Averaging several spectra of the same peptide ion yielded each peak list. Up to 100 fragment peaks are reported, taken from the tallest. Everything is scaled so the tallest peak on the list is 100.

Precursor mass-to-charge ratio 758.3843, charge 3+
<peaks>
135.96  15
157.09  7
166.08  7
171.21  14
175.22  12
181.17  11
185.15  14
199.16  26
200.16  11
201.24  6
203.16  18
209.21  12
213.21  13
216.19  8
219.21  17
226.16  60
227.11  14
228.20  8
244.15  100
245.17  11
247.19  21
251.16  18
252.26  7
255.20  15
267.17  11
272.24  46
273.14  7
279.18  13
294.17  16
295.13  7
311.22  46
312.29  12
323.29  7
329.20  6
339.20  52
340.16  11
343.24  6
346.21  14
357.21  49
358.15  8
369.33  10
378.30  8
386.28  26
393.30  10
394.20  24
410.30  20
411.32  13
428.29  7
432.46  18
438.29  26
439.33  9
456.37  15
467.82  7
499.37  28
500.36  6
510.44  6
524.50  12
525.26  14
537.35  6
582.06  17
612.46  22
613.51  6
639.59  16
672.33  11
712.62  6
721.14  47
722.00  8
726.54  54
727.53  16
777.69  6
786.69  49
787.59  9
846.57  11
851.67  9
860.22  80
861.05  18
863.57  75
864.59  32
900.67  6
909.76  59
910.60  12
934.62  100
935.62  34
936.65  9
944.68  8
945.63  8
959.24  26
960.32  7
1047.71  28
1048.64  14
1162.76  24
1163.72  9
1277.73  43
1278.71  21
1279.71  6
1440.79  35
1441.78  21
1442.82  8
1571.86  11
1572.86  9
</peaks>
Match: ENIVVFMYDDIAHNILNPR
Conf.: 99%
Other contenders: none found
PTMs: none
Molecular formula: C102H157N27O30S
Calculated monoisotopic mass: 2272.1310 Da
Cleavages seen: 17 of 18
Marked peaks: 157.09 y1-H2O | 175.22 y1 | 216.19 a2 | 226.16 b2-H2O | 244.15 b2 | 255.20 y2-NH3 | 272.24 y2 | 329.20 a3 | 339.20 b3-H2O | 357.21 b3 | 358.15 b3 isotope | 386.28 y3 | 428.29 a4 | 432.46 y7++ | 438.29 b4-H2O | 456.37 b4 | 467.82 y8++ | 499.37 y4 | 500.36 y4 isotope | 524.50 y9++ | 537.35 b5-H2O | 582.06 y10++ | 612.46 y5 | 613.51 y5 isotope | 639.59 y11++ | 721.14 y12++ | 726.54 y6 | 727.53 y6 isotope | 786.69 y13++ | 846.57 y7-NH3 | 860.22 y14++ | 863.57 y7 | 864.59 y7 isotope | 900.67 y15-H2O++ | 909.76 y15++ | 934.62 y8 | 935.62 y8 isotope | 944.68 b16++ | 959.24 y16++ | 1047.71 y9 | 1048.64 y9 isotope | 1162.76 y10 | 1163.72 y10 isotope | 1277.73 y11 | 1278.71 y11 isotope | 1440.79 y12 | 1441.78 y12 isotope | 1571.86 y13 | 1572.86 y13 isotope

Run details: Species of origin: Zea mays. Fragmented using HCD. MS2 resolution: low (0.5 m/z tolerance).